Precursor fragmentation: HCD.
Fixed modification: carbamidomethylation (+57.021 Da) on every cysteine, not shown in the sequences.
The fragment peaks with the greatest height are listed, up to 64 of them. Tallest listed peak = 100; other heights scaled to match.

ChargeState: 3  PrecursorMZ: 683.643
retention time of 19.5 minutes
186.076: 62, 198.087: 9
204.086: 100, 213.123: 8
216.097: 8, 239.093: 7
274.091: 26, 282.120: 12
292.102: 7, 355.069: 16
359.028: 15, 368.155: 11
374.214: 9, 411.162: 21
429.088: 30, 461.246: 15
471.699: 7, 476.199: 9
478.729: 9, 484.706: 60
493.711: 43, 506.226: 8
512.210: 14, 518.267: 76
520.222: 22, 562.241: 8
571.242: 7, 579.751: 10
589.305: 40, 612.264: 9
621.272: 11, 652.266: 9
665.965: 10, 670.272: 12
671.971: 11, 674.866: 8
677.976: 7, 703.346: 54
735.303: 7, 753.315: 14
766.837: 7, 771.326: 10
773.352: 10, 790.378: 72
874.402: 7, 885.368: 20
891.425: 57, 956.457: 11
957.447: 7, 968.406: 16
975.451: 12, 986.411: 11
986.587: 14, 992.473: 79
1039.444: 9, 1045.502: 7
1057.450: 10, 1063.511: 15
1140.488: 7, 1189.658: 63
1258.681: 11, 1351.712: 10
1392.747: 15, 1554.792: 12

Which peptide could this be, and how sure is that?
#1 [Carbamyl]-THETGTTNTATTSNAGSAQR 99%

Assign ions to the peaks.
internal-TN-H2O at 198.087; internal-TN at 216.097; b2 at 282.120; internal-HET at 368.155; y3 at 374.214; b3 at 411.162; y4 at 461.246; b9-H2O²⁺ at 484.706; b9²⁺ at 493.711; b4 at 512.210; y5 at 518.267; b10-H2O²⁺ at 520.222; b11-NH3²⁺ at 571.242; b11²⁺ at 579.751; y6 at 589.305; b12-H2O²⁺ at 621.272; b6-H2O at 652.266; b6 at 670.272; y7 at 703.346; b7-H2O at 753.315; b7 at 771.326; y8-NH3 at 773.352; y8 at 790.378; y9-NH3 at 874.402; b8 at 885.368; y9 at 891.425; b9-H2O at 968.406; y10-NH3 at 975.451; b9 at 986.411; y10 at 992.473; b10-H2O at 1039.444; y11-H2O at 1045.502; b10 at 1057.450; y11 at 1063.511; b11-H2O at 1140.488

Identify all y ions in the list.
y3, y4, y5, y6, y7, y8, y9, y10 and y11.

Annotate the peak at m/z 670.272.
m/z 670.272, ion b6, the first 6 residues (THETGT), charge 1+.

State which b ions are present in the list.
b2, b3, b4, b6, b7, b8, b9, b10 and b11.